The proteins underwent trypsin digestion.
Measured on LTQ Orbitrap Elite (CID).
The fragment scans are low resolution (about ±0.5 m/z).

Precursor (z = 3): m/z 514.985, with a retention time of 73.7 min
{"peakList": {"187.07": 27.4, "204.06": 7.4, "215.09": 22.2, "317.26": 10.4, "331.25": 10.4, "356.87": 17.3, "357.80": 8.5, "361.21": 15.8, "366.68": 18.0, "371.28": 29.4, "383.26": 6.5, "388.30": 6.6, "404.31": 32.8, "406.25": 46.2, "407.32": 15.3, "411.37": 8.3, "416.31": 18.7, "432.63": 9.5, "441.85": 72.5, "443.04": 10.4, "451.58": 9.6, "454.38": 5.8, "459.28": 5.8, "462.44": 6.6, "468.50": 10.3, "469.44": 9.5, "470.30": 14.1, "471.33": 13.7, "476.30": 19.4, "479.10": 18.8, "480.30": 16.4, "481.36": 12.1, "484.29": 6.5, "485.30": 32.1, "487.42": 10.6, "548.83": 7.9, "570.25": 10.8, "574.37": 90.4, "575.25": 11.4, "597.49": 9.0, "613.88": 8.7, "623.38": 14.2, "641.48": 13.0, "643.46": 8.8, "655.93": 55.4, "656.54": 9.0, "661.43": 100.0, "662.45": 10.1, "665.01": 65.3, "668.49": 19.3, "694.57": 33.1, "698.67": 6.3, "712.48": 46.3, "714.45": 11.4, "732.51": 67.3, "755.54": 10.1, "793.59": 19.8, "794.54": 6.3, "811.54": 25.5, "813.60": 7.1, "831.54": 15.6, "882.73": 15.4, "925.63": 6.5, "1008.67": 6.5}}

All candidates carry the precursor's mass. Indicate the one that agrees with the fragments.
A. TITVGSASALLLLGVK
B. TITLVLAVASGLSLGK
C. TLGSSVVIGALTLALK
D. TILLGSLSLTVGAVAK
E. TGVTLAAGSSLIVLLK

Answer: B
Ion matches (b and y): 4 for A, 17 for B, 3 for C, 6 for D and 4 for E.

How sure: 99%
Assigned peaks:
a2 or y2-NH3 187.07
y2 204.06
b2 215.09
y3 317.26
y7++ 331.25
y8++ 366.68
y4 404.31
b8++ 406.25
b4-H2O 411.37
y9++ 416.31
b9++ 441.85
b10-H2O++ 476.30
b10++ 485.30
y12-H2O++ 548.83
y6 574.37
y6 iso1 575.25
b13++ 613.88
b6-H2O 623.38
b6 641.48
y14-H2O++ 655.93
y7 661.43
y7 iso1 662.45
y14++ 665.01
b7-H2O 694.57
b7 712.48
y8-H2O 714.45
y8 732.51
b8-H2O 793.59
b8-H2O iso1 794.54
b8 811.54
y9-H2O 813.60
y9 831.54
b9 882.73
b11-H2O 1008.67